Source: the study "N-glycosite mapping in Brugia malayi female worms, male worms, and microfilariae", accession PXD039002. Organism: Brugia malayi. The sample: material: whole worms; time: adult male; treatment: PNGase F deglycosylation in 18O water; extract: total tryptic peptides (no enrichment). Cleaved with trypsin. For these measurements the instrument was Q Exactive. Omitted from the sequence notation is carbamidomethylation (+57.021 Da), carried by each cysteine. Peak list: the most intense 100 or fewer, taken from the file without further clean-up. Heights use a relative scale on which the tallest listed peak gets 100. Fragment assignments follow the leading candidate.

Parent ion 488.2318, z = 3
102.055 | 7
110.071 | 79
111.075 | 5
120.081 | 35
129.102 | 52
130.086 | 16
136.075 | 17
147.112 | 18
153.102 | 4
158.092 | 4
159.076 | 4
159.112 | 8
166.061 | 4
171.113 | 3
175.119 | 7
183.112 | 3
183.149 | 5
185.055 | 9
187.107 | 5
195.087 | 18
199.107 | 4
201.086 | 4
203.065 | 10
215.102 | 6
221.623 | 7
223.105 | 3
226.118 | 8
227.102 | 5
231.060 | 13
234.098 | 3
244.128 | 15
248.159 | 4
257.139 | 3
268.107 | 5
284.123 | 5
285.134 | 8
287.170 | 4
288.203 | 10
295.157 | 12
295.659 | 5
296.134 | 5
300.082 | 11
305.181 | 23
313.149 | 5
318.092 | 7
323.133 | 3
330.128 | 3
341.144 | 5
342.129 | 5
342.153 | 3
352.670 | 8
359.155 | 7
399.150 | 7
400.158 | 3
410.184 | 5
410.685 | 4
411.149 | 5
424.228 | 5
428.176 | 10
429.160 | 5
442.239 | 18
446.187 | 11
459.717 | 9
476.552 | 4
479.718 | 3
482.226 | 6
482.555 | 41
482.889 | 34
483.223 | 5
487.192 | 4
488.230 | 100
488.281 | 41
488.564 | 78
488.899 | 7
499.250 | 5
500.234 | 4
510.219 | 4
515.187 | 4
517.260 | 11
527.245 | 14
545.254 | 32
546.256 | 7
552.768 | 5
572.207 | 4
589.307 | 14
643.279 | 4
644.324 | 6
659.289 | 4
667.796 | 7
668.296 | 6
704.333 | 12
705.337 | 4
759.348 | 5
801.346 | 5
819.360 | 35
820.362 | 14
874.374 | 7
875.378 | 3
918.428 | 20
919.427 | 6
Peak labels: 147.112 = y1 +K; 248.159 = y2 +T; 305.181 = y3 +G; 442.239 = y4 +H; 221.623 = y4 2+; 589.307 = y5 +F; 295.157 = y5 2+; 704.333 = y6 +D; 352.670 = y6 2+; 819.360 = y7 +D; 410.184 = y7 2+; 918.428 = y8 +V; 459.717 = y8 2+; 552.768 = y10 2+ +SV; 667.796 = y12 2+ +DD; 244.128 = b2 +KD; 359.155 = b3 +D; 446.187 = b4 +S; 545.254 = b5 +V; 644.324 = b6 +V; 759.348 = b7 +D; 874.374 = b8 +D; 129.102 = y1-H2O; 130.086 = y1-NH3; 287.170 = y3-H2O; 424.228 = y4-H2O; 801.346 = y7-H2O; 226.118 = b2-H2O; 227.102 = b2-NH3; 341.144 = b3-H2O; 342.129 = b3-NH3; 428.176 = b4-H2O; 429.160 = b4-NH3; 527.245 = b5-H2O; 517.260 = a5; 482.226 = p-H2O 3+; 482.555 = p-NH3 3+; 488.230 = p 3+; 159.076 = int. GT; 159.112 = int. SV-CO; 185.055 = int. DS-H2O; 187.107 = int. SV; 195.087 = int. HG; 203.065 = int. DS; 215.102 = int. VD; 231.060 = int. DD; 257.139 = int. FH-CO; 285.134 = int. FH; 296.134 = int. HGT; 300.082 = int. DDS-H2O; 318.092 = int. DDS; 330.128 = int. VDD; 342.153 = int. FHG; 400.158 = int. DFH; 515.187 = int. DDFH; 110.071 = Imm-H; 120.081 = Imm-F; 111.075 = Imm-H 13C; 295.659 = y5 2+ 13C; 410.685 = y7 2+ 13C; 482.889 = p-NH3 3+ 13C; 483.223 = p-NH3 3+ 13C2; 488.564 = p 3+ 13C; 488.899 = p 3+ 13C2; 546.256 = b5 13C; 668.296 = y12 2+ 13C; 705.337 = y6 13C; 820.362 = y7 13C; 875.378 = b8 13C; 919.427 = y8 13C
Proposed peptide: KDDSVVDDFHGTK
P(correct): 99%
Other candidates: none in contention
Formula: C62H95N17O24
Bond coverage: 12 of 12
Protein: Prolyl endopeptidase (Bm9037, A0A0J9XPQ6)
Location: 81-93
Taxon: Brugia malayi
Measured neutral mass: 1461.674 Da
Order not shown by the fragments: none